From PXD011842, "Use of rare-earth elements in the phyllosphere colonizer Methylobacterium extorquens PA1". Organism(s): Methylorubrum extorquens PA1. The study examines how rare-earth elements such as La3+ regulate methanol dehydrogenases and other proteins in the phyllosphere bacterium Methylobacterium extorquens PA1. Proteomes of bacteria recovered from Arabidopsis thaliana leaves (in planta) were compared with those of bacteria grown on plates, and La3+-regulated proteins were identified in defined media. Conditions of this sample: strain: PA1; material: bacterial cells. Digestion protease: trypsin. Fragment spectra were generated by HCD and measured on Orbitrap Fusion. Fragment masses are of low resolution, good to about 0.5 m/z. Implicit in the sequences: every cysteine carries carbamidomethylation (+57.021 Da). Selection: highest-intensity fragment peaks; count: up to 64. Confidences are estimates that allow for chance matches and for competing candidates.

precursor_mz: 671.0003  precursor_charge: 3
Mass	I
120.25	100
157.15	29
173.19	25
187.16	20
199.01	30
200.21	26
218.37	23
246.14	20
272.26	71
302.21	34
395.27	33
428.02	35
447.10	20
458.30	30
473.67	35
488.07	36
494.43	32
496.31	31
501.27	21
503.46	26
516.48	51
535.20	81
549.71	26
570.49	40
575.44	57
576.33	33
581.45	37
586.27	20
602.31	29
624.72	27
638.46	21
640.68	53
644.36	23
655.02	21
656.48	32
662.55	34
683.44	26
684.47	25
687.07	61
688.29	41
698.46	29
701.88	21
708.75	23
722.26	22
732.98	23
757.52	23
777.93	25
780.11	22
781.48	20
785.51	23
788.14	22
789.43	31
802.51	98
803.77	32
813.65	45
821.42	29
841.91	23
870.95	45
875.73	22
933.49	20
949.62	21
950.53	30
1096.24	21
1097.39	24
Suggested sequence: FGGKLN(+0.98)GCGGFINISQNAR
Assignment confidence: 85%
Mods: deamidation on N6 | Monoisotopic mass: 2009.9741 Da | Intensity explained: 23% | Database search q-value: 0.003
Peak labels:
- immonium F, 120.25
- y1-H2O, 157.15
- y2, 246.14
- b9++, 447.10
- y8++, 458.30
- y4, 488.07
- b5, 503.46
- y5, 575.44
- b13++, 662.55
- y7, 802.51
- y16++, 875.73
- b10, 949.62